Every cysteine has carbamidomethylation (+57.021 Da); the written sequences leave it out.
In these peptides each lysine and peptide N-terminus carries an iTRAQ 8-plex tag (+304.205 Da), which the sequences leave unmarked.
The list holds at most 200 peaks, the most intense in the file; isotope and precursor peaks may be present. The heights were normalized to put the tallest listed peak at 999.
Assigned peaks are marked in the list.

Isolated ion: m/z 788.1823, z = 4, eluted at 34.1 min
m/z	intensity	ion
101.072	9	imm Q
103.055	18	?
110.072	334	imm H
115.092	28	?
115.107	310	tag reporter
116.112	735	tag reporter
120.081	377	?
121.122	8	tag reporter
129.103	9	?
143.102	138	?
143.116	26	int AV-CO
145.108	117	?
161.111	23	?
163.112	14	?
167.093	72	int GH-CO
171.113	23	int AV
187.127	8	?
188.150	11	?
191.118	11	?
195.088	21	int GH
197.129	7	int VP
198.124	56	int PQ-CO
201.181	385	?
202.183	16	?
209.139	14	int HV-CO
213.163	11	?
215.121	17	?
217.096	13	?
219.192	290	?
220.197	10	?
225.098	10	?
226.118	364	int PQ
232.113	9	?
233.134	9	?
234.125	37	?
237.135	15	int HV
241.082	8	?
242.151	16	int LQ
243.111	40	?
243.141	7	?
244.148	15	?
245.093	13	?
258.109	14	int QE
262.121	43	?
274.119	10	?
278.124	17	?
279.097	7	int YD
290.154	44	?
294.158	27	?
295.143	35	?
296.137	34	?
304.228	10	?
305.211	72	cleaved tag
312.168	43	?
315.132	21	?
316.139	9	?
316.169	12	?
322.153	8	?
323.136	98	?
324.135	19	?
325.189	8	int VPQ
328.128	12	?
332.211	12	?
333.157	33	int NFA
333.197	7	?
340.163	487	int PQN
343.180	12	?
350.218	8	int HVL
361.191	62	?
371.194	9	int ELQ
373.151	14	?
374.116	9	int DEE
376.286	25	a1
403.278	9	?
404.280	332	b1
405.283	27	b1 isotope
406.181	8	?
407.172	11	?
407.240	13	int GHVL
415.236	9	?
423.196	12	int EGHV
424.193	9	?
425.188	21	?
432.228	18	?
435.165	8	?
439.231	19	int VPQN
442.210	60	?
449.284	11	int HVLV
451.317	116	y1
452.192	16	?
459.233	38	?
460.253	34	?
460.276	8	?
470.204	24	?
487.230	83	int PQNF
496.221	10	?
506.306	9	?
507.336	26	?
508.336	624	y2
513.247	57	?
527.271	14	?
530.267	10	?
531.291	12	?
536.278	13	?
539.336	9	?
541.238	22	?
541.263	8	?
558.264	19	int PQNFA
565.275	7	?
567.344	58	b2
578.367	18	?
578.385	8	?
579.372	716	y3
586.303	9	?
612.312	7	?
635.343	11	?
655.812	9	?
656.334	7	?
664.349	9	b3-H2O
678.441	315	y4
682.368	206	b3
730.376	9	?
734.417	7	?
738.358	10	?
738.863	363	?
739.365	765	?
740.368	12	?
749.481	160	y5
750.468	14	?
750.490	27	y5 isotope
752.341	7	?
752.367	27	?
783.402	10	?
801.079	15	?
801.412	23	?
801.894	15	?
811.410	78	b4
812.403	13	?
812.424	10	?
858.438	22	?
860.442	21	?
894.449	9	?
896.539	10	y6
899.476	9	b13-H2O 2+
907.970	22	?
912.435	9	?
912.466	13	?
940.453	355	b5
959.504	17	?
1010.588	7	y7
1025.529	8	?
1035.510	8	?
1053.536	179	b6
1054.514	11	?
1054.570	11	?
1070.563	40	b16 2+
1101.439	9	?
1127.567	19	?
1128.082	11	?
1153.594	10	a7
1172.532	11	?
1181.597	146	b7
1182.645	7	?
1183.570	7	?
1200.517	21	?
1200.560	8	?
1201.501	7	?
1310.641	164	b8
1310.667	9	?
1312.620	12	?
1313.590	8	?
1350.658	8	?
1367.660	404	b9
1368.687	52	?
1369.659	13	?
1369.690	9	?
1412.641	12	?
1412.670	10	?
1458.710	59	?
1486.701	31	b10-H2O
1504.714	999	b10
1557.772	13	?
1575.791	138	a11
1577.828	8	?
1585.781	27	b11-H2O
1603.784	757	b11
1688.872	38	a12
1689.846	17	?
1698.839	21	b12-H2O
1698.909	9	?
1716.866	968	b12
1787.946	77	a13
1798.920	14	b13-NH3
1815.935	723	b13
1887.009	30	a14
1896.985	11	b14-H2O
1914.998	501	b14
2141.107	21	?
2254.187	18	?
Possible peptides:
1. VYDEELQEGHVLVVPQNFAVAGK - 0.99
Formula: C129[13C]14H225N35[15N]2O42; Calculated monoisotopic mass: 3148.7018 Da; Intensity explained: 71%; Backbone bonds with an ion: 21 of 22; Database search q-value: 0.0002; Order taken from the database: P15-Q16

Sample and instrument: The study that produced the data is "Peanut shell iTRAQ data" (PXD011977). The material is from Arachis hypogaea. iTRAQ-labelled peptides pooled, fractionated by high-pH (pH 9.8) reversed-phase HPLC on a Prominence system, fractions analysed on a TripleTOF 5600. Recorded for this sample: run type: fraction series; material: shell; extract: high-pH reversed-phase peptide fraction; itraq channels: mixed treatment conditions. Proteins were cut into peptides with trypsin. The spectra were recorded on TripleTOF 5600.